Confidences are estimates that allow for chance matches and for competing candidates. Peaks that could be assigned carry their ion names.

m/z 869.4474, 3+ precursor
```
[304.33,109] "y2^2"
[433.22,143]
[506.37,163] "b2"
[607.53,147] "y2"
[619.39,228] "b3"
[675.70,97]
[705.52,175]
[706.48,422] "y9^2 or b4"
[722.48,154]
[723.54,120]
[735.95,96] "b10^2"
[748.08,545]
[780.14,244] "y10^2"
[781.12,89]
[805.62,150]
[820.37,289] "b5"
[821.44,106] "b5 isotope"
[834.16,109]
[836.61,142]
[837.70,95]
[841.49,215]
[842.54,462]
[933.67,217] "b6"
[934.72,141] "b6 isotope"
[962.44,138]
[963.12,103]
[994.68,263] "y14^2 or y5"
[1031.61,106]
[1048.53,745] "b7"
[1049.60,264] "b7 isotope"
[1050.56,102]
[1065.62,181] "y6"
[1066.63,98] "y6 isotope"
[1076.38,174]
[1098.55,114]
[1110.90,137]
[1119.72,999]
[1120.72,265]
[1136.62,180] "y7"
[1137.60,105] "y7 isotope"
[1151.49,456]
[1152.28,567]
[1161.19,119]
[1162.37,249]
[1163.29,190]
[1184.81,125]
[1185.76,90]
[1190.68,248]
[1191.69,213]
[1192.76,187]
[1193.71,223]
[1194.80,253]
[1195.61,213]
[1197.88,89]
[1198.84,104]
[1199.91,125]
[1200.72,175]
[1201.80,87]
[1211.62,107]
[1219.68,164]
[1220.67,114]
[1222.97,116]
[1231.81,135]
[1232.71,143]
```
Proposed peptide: [+304.2054]-SNLSNIDFQM[+15.9949]AAEEEK[+304.2054]R - very high
Precursor mass error: -2.4 ppm | Cleavages seen: 8 of 16 | Protein: Adenylosuccinate lyase (Adsl, A6HSY1) | Position in protein: 67-83 | Observed mass: 2605.320 Da | Order taken from the database: S1-N2, S4-N5, F8-M10, A12-E15, K16-R17

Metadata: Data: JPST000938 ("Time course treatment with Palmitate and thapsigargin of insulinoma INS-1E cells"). Species of origin: Rattus rattus. Conditions of this sample: material: INS-1E insulinoma cells; strain: INS-1E. The peptides result from digestion with trypsin. Spectra were acquired by CID fragmentation; the instrument was LTQ Orbitrap Velos. Fragment masses are of low resolution, good to about 0.5 m/z.